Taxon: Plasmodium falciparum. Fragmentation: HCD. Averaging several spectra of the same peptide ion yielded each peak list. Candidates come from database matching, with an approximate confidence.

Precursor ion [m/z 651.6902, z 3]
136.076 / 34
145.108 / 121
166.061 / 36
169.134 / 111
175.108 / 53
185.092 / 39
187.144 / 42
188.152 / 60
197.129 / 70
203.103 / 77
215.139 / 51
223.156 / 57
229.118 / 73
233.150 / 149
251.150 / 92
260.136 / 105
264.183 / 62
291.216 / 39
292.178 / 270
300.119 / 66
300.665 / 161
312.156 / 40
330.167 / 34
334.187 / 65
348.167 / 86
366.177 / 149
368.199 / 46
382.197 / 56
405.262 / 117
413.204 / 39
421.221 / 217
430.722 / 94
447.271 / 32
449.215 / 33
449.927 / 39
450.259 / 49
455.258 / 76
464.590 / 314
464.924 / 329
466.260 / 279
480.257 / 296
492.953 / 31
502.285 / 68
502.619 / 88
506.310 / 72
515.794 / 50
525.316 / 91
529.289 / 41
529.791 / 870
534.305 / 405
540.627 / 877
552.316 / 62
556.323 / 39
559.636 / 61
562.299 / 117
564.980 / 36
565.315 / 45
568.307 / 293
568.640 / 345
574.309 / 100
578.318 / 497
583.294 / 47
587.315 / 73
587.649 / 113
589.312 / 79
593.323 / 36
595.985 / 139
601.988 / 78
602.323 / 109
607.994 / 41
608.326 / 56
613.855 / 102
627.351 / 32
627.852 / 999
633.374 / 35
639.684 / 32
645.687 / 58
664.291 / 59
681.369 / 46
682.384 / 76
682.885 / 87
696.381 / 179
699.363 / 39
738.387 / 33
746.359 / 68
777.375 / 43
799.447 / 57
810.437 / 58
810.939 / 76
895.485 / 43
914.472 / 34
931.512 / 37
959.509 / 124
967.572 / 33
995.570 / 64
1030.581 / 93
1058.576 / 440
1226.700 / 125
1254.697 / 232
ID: [iTRAQ4plex]-DSPRYPVVPVHLDTTI (confidence 99%)
PTMs: an iTRAQ 4-plex tag on the N-terminus
Calculated monoisotopic mass: 1952.0489 Da
Matched intensity: 45%
Fragment assignments: 233.150 (y2) | 699.363 (y6) | 895.485 (y8) | 565.315 (y15³⁺) | 260.136 (b1) | 300.665 (b4²⁺) | 382.197 (b5²⁺) | 430.722 (b6²⁺) | 959.509 (b7) | 480.257 (b7²⁺) | 1058.576 (b8) | 529.791 (b8²⁺) | 578.318 (b9²⁺) | 1254.697 (b10) | 627.852 (b10²⁺) | 696.381 (b11²⁺) | 810.437 (b13²⁺) | 215.139 (y2-H2O) | 583.294 (b4-NH3) | 746.359 (b5-NH3) | 931.512 (a7) | 1030.581 (a8) | 1226.700 (a10) | 645.687 (precursor-H2O³⁺) | 312.156 (int(LDT-H2O)) | 330.167 (int(LDT)) | 334.187 (int(PVH)) | 366.177 (int(HLD)) | 447.271 (int(PVHL)) | 562.299 (int(PVHLD)) | 136.076 (Y immonium) | 145.108 (tag ion) | 810.939 (b13²⁺ iso1)